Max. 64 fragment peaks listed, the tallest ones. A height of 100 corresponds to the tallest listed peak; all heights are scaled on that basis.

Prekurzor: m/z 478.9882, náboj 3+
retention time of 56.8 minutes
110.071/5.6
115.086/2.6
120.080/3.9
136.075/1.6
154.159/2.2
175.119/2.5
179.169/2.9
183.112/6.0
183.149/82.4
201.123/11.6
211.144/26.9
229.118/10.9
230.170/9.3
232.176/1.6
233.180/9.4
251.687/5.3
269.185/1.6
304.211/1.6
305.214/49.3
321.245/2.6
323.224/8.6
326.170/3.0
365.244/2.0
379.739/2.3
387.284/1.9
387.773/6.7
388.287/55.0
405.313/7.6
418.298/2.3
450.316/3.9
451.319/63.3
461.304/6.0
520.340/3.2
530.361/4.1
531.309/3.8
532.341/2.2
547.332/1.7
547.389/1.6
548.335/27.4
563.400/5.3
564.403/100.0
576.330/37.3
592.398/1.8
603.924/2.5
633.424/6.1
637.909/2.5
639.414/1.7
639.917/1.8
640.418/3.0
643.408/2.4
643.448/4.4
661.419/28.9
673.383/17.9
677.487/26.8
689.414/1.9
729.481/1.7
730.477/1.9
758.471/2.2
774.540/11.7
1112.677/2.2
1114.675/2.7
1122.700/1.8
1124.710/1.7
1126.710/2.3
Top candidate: IDK(+304.21)PILK(+304.21)
P(correct): 0.40
Next best: LDK(+304.21)PLLK(+304.21) [0.40]; (+304.21)-ATALPLLK(+304.21) [0.15]
Annotation for the leading candidate: 451.319 y1+ +K(+304.21), 564.403 y2+ +L, 677.487 y3+ +I, 774.540 y4+ +P, 387.773 y4++, 603.924 y5++ +K(+304.21), 229.118 b2+ +ID, 661.419 b3+ +K(+304.21), 758.471 b4+ +P, 379.739 b4++, 643.408 b3-H2O+, 201.123 a2+, 633.424 a3+, 730.477 a4+, 643.448 internal K(+304.21)PI, 305.214 tag ion

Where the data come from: The sample analysed here came from Homo sapiens. Digestion was done with trypsin. Instrument and fragmentation method: Orbitrap Exploris 480, HCD.